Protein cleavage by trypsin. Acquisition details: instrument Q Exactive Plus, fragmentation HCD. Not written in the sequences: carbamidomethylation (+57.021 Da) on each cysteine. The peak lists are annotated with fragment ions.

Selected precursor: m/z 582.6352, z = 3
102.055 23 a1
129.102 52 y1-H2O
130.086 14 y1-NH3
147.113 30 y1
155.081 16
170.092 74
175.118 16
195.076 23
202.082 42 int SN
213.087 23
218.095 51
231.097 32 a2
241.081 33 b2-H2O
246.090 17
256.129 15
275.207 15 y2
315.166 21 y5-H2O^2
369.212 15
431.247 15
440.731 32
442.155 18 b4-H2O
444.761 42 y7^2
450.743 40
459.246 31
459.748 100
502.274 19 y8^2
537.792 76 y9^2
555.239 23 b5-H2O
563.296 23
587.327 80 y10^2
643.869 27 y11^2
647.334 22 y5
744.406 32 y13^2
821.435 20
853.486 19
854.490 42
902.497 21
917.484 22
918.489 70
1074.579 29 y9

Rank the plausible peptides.
EESNLVADLKENEKK
P(correct): 99%

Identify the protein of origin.
CRAL-TRIO domain-containing protein (AXG93_1838s1060, A0A176WI20), residues 86 to 100; it is shared, with other genes numbering 1.

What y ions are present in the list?
y1, y2, y5, y7, y8, y9, y10, y11 and y13.

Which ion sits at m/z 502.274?
The peak at m/z 502.274 is the ion y8^2, which here means the last 8 residues (DLKENEKK), charge 2+.